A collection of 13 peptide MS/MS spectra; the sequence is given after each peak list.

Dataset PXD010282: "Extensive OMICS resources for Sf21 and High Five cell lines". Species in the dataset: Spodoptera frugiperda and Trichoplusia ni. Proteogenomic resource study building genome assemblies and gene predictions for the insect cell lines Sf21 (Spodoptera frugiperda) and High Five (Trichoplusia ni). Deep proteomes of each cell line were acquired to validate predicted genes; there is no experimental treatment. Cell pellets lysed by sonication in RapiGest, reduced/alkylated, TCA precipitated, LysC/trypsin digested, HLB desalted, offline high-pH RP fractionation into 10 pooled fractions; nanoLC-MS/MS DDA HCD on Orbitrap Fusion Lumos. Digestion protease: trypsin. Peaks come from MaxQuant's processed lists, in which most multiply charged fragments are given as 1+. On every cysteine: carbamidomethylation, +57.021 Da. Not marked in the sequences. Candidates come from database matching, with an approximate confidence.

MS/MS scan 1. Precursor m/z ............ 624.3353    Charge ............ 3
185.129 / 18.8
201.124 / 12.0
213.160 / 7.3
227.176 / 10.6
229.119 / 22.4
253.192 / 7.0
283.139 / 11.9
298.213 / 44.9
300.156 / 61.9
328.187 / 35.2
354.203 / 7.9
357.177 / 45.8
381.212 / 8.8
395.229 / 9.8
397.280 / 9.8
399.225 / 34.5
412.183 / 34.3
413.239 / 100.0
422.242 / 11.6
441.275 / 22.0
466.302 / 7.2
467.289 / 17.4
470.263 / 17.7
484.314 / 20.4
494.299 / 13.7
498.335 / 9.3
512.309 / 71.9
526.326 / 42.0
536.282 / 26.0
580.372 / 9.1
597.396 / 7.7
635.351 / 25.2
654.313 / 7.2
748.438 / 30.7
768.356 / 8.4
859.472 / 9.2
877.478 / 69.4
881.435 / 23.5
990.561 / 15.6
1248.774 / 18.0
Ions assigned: 201.124 = a2, 229.119 = b2, 283.139 = internal-PAN, 357.177 = b3, 412.183 = internal-PANE, 422.242 = y3, 470.263 = b4, 536.282 = y4, 635.351 = y5, 654.313 = internal-PANEIE, 748.438 = y6, 859.472 = y7-18, 877.478 = y7, 881.435 = b8, 990.561 = y8
Matches:
* VEQIPANEIELVNFQK (almost certain, 99%)
Precursor mass error: +0.2 ppm | Cleavages seen: 9 of 15

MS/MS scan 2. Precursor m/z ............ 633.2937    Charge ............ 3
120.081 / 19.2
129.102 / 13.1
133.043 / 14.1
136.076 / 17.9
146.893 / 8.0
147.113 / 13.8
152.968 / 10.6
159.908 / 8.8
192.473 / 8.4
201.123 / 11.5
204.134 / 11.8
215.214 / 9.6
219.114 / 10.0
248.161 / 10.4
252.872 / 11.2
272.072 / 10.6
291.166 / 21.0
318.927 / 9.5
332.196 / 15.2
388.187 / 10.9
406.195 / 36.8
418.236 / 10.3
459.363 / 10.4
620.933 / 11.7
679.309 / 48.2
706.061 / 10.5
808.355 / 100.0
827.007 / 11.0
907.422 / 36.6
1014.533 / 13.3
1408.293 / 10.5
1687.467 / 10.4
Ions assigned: 120.081 = imm. F, 129.102 = y1-18, 133.043 = imm. C(cam), 147.113 = y1, 204.134 = y2, 219.114 = b2, 291.166 = y3, 332.196 = b3, 388.187 = y4-18, 406.195 = y4, 679.309 = y6, 808.355 = y7, 907.422 = y8
Matches:
* FALALEDACVECIDSGK (almost certain, 99%)
Precursor mass error: -0.3 ppm | Cleavages seen: 9 of 16

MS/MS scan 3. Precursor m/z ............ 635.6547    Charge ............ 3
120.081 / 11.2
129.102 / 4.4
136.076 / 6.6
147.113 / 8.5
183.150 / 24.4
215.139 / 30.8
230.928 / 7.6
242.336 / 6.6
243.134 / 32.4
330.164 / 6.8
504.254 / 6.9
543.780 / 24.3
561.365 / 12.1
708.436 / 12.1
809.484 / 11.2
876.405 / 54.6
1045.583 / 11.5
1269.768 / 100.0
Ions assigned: 120.081 = imm. F, 129.102 = y1-18, 147.113 = y1, 215.139 = a2, 243.134 = b2, 330.164 = b3, 561.365 = y5, 708.436 = y6, 809.484 = y7
Matches:
* LESFNTDSTTTFTSLLK (highly likely, 90%)
Precursor mass error: +0.4 ppm | Cleavages seen: 6 of 16 | Protein's organism: Trichoplusia ni

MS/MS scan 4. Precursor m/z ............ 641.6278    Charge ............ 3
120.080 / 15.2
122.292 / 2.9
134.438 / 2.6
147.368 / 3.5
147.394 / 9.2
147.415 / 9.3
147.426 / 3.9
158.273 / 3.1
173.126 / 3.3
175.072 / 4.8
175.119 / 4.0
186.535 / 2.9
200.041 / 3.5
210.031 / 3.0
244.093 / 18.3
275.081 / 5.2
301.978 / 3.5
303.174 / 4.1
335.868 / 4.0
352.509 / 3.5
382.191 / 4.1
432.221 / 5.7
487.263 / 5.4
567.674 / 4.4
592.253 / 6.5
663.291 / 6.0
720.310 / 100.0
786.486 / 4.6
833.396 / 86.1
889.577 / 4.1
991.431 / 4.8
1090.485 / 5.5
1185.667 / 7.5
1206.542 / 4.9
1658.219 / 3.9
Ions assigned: 175.072 = b2, 175.119 = y1, 244.093 = b3-18, 275.081 = internal-CN, 303.174 = y2, 432.221 = y3, 592.253 = y4, 663.291 = y5, 720.310 = y6, 833.396 = y7, 991.431 = b10, 1090.485 = b11, 1206.542 = y10
Matches:
* SSSLAGDVCNVLGACEQR (almost certain, 99%)
Precursor mass error: -0.3 ppm | Cleavages seen: 10 of 17 | Protein's organism: Trichoplusia ni

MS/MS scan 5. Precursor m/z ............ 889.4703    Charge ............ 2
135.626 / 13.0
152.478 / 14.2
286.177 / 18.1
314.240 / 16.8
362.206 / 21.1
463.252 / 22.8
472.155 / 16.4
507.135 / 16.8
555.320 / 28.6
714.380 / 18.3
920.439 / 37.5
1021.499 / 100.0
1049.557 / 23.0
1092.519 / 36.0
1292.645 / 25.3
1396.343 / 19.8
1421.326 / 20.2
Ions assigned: 286.177 = internal-AIT, 362.206 = y3, 463.252 = y4, 555.320 = b6-18, 920.439 = y9, 1021.499 = y10, 1092.519 = y11, 1292.645 = y13
Matches:
* LAITSSLATGSQNATSQK (highly likely, 90%)
Precursor mass error: +2.4 ppm | Cleavages seen: 6 of 17 | Protein's organism: Trichoplusia ni

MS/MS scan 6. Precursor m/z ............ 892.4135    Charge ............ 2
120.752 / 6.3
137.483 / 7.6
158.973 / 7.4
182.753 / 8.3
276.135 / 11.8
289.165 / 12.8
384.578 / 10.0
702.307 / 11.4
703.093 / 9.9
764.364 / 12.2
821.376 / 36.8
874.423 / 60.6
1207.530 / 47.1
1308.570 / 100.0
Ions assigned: 276.135 = b3, 289.165 = y3, 764.364 = y8, 821.376 = y9, 874.423 = b9-18, 1207.530 = y13, 1308.570 = y14
Matches:
* FGASLTSNNAGTSTGEGGR (highly likely, 90%)
Precursor mass error: -0.5 ppm | Cleavages seen: 6 of 18 | Protein's organism: Trichoplusia ni

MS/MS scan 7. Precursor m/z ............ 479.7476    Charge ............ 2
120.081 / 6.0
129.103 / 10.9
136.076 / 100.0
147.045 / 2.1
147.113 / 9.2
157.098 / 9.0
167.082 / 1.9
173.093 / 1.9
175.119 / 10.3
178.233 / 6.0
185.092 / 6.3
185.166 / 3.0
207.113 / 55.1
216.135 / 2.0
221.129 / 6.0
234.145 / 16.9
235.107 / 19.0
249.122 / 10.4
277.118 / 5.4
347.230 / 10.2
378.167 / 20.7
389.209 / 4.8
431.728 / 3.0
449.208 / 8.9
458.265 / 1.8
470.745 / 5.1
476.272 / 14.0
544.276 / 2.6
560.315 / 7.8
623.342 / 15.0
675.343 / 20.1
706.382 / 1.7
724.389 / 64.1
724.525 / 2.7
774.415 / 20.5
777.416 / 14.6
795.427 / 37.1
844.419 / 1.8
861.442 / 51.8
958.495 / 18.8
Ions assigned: 120.081 = imm. F, 129.103 = y1-18, 136.076 = imm. Y, 147.113 = y1, 173.093 = internal-AT, 207.113 = a2, 216.135 = y2-18, 221.129 = internal-TF-28, 234.145 = y2, 235.107 = b2, 249.122 = internal-TF, 277.118 = internal-FE, 347.230 = y3, 378.167 = internal-TFE, 389.209 = y7-18^2, 458.265 = y4-18, 470.745 = p-18^2, 476.272 = y4, 623.342 = y5, 706.382 = y6-18, 724.389 = y6, 777.416 = y7-18, 795.427 = y7, 958.495 = p
Matches:
* YATFEISK (almost certain, 99%)
Precursor mass error: -0.1 ppm | Cleavages seen: 7 of 7 | Protein's organism: Trichoplusia ni

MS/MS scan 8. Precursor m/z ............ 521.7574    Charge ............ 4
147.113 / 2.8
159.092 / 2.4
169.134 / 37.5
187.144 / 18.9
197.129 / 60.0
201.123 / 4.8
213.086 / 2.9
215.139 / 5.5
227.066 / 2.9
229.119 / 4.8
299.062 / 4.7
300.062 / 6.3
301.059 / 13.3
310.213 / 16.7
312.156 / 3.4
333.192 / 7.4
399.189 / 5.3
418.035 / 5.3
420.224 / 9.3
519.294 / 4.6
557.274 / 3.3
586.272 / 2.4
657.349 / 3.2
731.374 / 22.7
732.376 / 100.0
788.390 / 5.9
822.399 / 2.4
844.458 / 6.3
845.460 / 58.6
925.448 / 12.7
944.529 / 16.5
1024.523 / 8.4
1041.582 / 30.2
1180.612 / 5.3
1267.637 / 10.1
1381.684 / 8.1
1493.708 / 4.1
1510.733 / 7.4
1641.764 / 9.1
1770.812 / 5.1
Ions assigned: 187.144 = a2, 197.129 = b2-18, 215.139 = b2, 657.349 = y5, 788.390 = y6, 925.448 = y7, 1024.523 = y8, 1180.612 = y10, 1267.637 = y11, 1381.684 = y12, 1493.708 = y13-17, 1510.733 = y13, 1641.764 = y14, 1770.812 = y15
Matches:
* TIVEMENSGVVHMLMHTR (almost certain, 99%)
Precursor mass error: -0.4 ppm | Cleavages seen: 11 of 17

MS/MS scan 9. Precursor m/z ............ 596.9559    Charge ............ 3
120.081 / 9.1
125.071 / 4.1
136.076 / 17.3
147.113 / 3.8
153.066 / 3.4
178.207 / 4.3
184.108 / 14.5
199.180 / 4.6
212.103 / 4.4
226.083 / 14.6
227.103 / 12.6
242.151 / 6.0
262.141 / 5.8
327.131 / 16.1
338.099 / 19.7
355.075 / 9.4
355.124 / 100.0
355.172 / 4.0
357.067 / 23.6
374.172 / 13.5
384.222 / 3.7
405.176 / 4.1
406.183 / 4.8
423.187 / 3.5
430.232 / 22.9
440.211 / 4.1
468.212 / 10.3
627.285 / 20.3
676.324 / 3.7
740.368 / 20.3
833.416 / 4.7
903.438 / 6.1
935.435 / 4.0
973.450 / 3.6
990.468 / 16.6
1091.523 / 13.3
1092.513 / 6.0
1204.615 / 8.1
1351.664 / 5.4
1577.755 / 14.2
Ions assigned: 120.081 = imm. F, 136.076 = imm. Y, 147.113 = y1, 184.108 = a2, 212.103 = b2, 374.172 = internal-PEF, 627.285 = y5, 676.324 = y11^2, 740.368 = y6, 903.438 = y7, 973.450 = y8-17, 990.468 = y8, 1091.523 = y9, 1204.615 = y10, 1351.664 = y11, 1577.755 = y13
Matches:
* NPPEFITSYLNDNHK (almost certain, 99%)
Precursor mass error: -1.1 ppm | Cleavages seen: 9 of 14 | Protein's organism: Trichoplusia ni

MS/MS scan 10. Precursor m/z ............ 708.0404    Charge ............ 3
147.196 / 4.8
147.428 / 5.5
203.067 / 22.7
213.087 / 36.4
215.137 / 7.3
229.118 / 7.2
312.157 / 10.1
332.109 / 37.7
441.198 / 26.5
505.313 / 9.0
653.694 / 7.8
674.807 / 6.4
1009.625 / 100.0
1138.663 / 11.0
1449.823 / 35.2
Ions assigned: 203.067 = b2, 213.087 = internal-PD, 229.118 = internal-EV, 312.157 = internal-PDV, 332.109 = b3, 441.198 = internal-PDVE, 505.313 = y9^2, 1009.625 = y9, 1138.663 = y10, 1449.823 = y13
Matches:
* SDEVELPDVEPAAFLHLLK (highly likely, 90%)
Precursor mass error: -0.0 ppm | Cleavages seen: 5 of 18

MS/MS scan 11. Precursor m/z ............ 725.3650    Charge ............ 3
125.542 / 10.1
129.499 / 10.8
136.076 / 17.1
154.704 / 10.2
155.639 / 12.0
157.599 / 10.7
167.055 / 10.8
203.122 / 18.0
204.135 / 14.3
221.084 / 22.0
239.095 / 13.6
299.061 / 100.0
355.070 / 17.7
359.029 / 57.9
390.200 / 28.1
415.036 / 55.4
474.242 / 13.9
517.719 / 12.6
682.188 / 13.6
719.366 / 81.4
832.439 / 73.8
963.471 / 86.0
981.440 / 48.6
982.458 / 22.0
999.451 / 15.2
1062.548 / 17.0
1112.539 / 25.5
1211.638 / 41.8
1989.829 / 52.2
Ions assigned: 203.122 = a2, 204.135 = y2, 390.200 = y4, 719.366 = y7, 832.439 = y8, 963.471 = y9, 981.440 = b9-18, 999.451 = b9, 1062.548 = y10, 1112.539 = b10
Matches:
* MVSEHNVTTIVMLSELGEGK (highly likely, 90%)
Precursor mass error: -1.3 ppm | Cleavages seen: 7 of 19

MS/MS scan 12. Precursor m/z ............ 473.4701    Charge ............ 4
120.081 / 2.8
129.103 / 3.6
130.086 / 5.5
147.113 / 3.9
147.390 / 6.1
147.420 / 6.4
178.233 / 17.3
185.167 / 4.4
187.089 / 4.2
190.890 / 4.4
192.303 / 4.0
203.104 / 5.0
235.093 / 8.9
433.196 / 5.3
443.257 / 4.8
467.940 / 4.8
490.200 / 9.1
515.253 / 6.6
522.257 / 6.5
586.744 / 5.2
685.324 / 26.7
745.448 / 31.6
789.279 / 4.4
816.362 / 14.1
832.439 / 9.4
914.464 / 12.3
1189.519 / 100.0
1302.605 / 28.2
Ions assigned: 490.200 = b4, 515.253 = y8^2, 586.744 = y9-17^2, 685.324 = b6-17, 914.464 = y7, 1189.519 = y9, 1302.605 = y10
Matches:
* M[+15.9949]LNDVICDEGHRPYR (highly likely, 90%)
Precursor mass error: +0.0 ppm | Cleavages seen: 5 of 14 | Protein's organism: Trichoplusia ni

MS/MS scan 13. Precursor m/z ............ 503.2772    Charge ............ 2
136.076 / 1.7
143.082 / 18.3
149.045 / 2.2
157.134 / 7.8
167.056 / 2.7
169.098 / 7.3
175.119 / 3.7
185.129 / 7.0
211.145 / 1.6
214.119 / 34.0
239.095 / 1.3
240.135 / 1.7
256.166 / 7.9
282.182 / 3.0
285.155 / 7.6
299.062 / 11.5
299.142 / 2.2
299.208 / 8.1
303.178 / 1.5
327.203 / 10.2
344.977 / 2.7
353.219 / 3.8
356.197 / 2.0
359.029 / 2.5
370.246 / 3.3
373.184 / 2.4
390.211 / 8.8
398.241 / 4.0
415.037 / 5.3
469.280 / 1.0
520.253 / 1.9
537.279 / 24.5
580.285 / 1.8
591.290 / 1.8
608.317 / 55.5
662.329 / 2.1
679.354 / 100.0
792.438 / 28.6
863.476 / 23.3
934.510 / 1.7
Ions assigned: 143.082 = b2, 157.134 = internal-AL-28, 175.119 = y1, 185.129 = internal-AL, 214.119 = b3, 256.166 = internal-AAL, 299.208 = a4, 303.178 = y2, 327.203 = b4, 370.246 = a5, 373.184 = y3-17, 390.211 = y3, 398.241 = b5, 469.280 = b6, 520.253 = y4-17, 537.279 = y4, 591.290 = y5-17, 608.317 = y5, 662.329 = y6-17, 679.354 = y6, 792.438 = y7, 863.476 = y8, 934.510 = y9
Matches:
* AAALAAFSQR (almost certain, 99%)
Precursor mass error: -0.5 ppm | Cleavages seen: 9 of 9 | Protein's organism: Trichoplusia ni